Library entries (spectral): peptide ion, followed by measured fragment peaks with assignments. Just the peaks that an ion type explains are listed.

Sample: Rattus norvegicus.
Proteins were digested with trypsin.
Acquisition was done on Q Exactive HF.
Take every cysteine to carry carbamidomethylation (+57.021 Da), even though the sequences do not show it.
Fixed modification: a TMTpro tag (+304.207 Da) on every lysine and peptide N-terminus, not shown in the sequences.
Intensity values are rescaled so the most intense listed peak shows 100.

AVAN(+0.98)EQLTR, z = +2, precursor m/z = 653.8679
158.092 3 y1-NH3
175.119 14 y1
259.140 4 y2-NH3
276.167 2 y2
305.214 6 tag ion
348.256 3 a1
372.224 2 y3-NH3
376.252 8 b1
475.320 6 b2
517.309 10 y4
546.357 5 b3
628.342 2 y5-H2O
646.352 37 y5
661.384 15 b4
761.379 3 y6
790.427 8 b5
832.417 5 y7
918.484 9 b6
931.484 7 y8
1031.568 2 b7
1306.728 100 prec
Confidence in the match: near certain, 99%

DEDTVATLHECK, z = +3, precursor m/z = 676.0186
110.071 96 imm H
267.109 11 internal HE
305.215 18 tag ion
420.241 10 b1
451.320 37 y1
611.351 63 y2
664.312 30 b3
722.384 11 y3-H2O
740.394 78 y3
747.349 24 b4-H2O
765.359 64 b4
836.433 9 a5
846.416 21 b5-H2O
864.427 47 b5
877.452 100 y4
935.464 7 b6
990.539 19 y5
1018.502 60 b7-H2O
1036.512 49 b7
1091.586 20 y6
1131.587 28 b8-H2O
1149.597 21 b8
1162.624 17 y7
1286.657 9 b9
1415.699 12 b10
Confidence in the match: near certain, 99%

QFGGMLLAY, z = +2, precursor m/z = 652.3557
120.081 3 imm F
136.076 5 imm Y
157.133 3 internal LA-CO
182.081 12 y1
185.128 3 internal LA
199.180 2 internal LL-CO
227.175 2 internal LL
253.118 8 y2
305.214 1 tag ion
433.273 6 b1
580.341 3 b2
637.363 6 b3
694.384 62 b4
797.430 12 a5
825.424 100 b5
910.514 6 a6
938.508 53 b6
1023.597 1 a7
1051.593 5 b7
Confidence in the match: near certain, 99%